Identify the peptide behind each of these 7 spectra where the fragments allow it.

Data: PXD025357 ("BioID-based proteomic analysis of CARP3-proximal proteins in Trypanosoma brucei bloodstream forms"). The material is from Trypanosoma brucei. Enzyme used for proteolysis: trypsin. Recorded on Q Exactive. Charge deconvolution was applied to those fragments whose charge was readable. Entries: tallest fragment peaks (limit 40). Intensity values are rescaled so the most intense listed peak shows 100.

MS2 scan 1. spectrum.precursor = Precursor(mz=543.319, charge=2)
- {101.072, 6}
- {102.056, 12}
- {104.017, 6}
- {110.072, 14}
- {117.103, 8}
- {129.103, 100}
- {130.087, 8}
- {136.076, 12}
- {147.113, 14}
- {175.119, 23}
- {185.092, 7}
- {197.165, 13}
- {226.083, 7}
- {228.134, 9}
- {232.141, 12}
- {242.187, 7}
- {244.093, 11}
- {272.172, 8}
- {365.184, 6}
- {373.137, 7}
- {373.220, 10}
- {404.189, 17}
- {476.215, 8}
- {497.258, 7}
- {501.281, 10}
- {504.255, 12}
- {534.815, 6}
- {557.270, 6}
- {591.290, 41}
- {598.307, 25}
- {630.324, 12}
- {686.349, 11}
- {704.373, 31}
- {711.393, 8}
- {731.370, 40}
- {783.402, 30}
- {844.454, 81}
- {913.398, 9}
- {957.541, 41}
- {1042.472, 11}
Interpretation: KLLTEQPTR, 99%
Assigned peaks: y1 (175.119), y3 (373.220), y4 (501.281), y5 (630.324), y6 (731.370), y7 (844.454), y8 (957.541), b2 (242.187), Q immonium (101.072), E immonium (102.056)

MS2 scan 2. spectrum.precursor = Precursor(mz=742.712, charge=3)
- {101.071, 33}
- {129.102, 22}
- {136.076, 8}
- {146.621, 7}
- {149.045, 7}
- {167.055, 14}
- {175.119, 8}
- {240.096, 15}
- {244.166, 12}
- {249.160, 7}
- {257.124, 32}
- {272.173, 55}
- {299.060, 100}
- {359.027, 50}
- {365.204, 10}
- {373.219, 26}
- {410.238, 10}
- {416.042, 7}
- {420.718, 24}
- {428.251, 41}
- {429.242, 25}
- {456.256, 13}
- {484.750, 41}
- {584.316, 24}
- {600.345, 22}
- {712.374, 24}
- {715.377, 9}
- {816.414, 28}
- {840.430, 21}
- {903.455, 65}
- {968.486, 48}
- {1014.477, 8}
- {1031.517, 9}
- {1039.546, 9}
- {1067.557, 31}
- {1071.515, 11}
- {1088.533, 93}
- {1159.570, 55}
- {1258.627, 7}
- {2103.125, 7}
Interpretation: GRLEQQQQVAGQSTDNLTPR, 99%
Assigned peaks: y1 (175.119), y2 (272.173), y3 (373.219), y5 (600.345), y6 (715.377), y7 (816.414), y8 (903.455), y9 (1031.517), y10 (1088.533), y11 (1159.570), y12 (1258.627), b4 (456.256), b5 (584.316), b6 (712.374), b7 (840.430), b7 2+ (420.718), b8 (968.486), b8 2+ (484.750), b9 (1067.557), y9-NH3 (1014.477), y10-NH3 (1071.515), int. QQ (257.124), Q immonium (101.071)

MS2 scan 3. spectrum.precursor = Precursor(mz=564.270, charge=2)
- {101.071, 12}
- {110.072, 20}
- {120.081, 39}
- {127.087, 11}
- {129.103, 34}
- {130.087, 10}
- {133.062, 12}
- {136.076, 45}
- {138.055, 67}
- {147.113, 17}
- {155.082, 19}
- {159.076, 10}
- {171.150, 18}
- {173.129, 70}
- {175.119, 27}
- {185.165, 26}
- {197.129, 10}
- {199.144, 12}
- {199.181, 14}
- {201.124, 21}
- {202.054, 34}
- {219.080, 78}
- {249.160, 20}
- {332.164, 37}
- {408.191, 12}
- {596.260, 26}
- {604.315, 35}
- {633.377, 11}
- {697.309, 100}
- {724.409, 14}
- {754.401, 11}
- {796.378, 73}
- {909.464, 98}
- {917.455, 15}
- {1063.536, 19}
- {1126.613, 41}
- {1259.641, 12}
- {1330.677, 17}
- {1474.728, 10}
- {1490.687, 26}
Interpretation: AM[Oxidation]LVTGC[Carbamidomethyl]GFR, 99%
Assigned peaks: y1 (175.119), y5 (596.260), y6 (697.309), y7 (796.378), y8 (909.464), b2 (219.080), b3 (332.164), b2-CH4SO (155.082), int. TG (159.076), int. VT-CO (173.129), int. VT (201.124), F immonium (120.081)

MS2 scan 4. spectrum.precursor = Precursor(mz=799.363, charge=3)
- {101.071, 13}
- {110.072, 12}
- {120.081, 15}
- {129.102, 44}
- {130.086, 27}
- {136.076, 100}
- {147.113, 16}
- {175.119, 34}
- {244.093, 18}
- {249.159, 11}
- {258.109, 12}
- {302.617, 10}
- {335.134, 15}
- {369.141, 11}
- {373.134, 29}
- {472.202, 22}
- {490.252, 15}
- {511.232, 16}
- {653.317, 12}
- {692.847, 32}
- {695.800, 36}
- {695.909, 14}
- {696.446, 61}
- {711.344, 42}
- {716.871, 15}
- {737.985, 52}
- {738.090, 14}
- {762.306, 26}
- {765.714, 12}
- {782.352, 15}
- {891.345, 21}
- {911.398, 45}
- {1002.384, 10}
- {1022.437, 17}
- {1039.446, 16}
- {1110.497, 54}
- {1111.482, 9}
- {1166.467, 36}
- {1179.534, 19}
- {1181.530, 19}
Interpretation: EAQEKADELNSAAQEEYDVEK, 90%
Assigned peaks: y1 (147.113), y4 (490.252), y5 (653.317), y6 (782.352), y7 (911.398), y8 (1039.446), y9 (1110.497), y10 (1181.530), y1-H2O (129.102), y1-NH3 (130.086), y8-NH3 (1022.437), y8-H2O 2+ (511.232), b10-NH3 (1111.482), int. DELN (472.202), Q immonium (101.071), Y immonium (136.076)

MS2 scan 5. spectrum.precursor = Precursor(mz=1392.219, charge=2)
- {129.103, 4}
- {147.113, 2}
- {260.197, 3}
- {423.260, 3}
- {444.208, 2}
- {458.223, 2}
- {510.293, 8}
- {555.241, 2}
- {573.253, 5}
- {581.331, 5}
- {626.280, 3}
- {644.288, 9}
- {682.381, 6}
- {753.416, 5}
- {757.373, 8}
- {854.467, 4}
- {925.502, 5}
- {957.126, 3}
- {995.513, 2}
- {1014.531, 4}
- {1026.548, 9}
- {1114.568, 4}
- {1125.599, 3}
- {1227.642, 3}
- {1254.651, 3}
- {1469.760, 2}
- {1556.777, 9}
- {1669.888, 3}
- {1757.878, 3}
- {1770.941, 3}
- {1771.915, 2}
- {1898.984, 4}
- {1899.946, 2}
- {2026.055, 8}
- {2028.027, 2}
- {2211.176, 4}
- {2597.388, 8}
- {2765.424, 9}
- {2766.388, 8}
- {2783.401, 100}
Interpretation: ADSGLEALKQTLSSQEVTATATASYLK, 99%
Assigned peaks: y1 (147.113), y2 (260.197), y3 (423.260), y4 (510.293), y5 (581.331), y6 (682.381), y7 (753.416), y8 (854.467), y9 (925.502), y10 (1026.548), y11 (1125.599), y12 (1254.651), y14 (1469.760), y15 (1556.777), y16 (1669.888), y17 (1770.941), y18 (1898.984), y21 (2211.176), y25 (2597.388), b5 (444.208), b6 (573.253), b7 (644.288), b8 (757.373), b11 (1114.568), b12 (1227.642), b17 (1757.878), y1-H2O (129.103), b6-H2O (555.241), b7-H2O (626.280), b10-H2O (995.513), int. QEVT (458.223)

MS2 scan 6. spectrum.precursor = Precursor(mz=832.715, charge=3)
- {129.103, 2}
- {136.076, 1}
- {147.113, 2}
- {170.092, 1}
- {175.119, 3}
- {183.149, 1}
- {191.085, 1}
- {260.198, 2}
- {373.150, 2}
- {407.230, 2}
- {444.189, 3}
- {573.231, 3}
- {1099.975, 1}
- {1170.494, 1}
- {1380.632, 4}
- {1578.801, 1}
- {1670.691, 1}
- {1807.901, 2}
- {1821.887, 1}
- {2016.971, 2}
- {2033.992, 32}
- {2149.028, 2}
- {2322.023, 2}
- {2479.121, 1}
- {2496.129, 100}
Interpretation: SMEDPETRREEEAYLEQVER, 60%
Assigned peaks: y1 (175.119), y14 (1807.901), y16 (2033.992), y17 (2149.028), b19 (2322.023), y16-NH3 (2016.971), a2 (191.085), precursor (2496.129), Y immonium (136.076)

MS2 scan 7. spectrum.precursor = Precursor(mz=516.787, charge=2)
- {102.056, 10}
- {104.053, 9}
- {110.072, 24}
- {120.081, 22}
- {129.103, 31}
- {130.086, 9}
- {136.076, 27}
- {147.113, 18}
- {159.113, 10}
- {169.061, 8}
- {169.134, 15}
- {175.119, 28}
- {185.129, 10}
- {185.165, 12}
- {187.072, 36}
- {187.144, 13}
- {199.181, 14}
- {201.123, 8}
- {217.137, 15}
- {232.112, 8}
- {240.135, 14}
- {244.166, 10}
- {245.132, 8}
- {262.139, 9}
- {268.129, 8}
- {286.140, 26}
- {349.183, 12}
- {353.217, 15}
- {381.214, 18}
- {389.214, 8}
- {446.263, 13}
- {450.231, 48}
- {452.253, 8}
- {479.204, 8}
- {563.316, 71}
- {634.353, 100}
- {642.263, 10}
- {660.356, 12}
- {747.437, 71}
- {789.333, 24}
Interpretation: EGVLALTSSR, 99%
Assigned peaks: y1 (175.119), y3 (349.183), y4 (450.231), y5 (563.316), y6 (634.353), y7 (747.437), b2 (187.072), b3 (286.140), b2-H2O (169.061), b3-H2O (268.129), b4-H2O (381.214), b5-H2O (452.253), a1 (102.056), int. LA (185.129)